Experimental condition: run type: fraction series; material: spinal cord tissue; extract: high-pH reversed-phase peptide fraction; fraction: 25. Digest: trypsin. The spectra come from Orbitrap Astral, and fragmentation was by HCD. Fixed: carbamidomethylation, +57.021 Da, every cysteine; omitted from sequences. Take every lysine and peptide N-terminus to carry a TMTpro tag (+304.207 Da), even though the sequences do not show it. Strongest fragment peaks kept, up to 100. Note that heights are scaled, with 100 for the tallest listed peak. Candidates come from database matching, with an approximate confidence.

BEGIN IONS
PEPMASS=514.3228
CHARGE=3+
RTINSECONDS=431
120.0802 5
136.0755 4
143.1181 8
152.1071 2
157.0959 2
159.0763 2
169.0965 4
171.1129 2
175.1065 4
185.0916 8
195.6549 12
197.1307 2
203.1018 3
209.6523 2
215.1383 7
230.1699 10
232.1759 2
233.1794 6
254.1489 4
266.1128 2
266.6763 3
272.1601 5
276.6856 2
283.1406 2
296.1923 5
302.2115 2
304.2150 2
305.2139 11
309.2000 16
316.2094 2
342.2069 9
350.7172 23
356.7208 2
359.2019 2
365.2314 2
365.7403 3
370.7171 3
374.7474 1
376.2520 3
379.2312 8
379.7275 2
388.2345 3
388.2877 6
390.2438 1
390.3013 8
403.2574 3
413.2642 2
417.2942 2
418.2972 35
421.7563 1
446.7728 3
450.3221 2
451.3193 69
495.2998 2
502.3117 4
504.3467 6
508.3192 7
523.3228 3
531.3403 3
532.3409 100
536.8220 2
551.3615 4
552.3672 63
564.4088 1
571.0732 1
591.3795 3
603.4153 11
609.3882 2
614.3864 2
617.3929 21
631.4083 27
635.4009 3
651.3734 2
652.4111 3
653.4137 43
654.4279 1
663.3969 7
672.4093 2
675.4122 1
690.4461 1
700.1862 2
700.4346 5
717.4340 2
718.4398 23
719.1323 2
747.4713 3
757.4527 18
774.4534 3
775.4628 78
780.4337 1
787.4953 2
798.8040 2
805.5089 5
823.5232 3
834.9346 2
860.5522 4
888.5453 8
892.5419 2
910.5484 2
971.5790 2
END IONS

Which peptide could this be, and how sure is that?
INVSGLTTK (prob. 99%)

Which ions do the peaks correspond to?
internal-GL-CO 143.1181 | internal-GL 171.1129 | internal-TT-CO 175.1065 | internal-TT-H2O 185.0916 | internal-TT 203.1018 | internal-LT 215.1383 | internal-GLT-H2O 254.1489 | internal-GLT 272.1601 | y(2)++ 276.6856 | tag ion 305.2139 | y(4)-H2O++ 374.7474 | a(1) 390.3013 | y(5)-H2O++ 403.2574 | b(1) 418.2972 | y(6)-H2O++ 446.7728 | y(1) 451.3193 | a(2) 504.3467 | precursor-H2O+++ 508.3192 | b(2) 532.3409 | y(2) 552.3672 | a(3) 603.4153 | b(3)-NH3 614.3864 | b(3) 631.4083 | y(3)-H2O 635.4009 | y(3) 653.4137 | a(4) 690.4461 | b(4)-H2O 700.4346 | b(4) 718.4398 | a(5) 747.4713 | b(5)-H2O 757.4527 | b(5) 775.4628 | y(5)-H2O 805.5089 | y(5) 823.5232 | a(6) 860.5522 | b(6) 888.5453 | y(6)-H2O 892.5419 | y(6) 910.5484 | b(7)-H2O 971.5790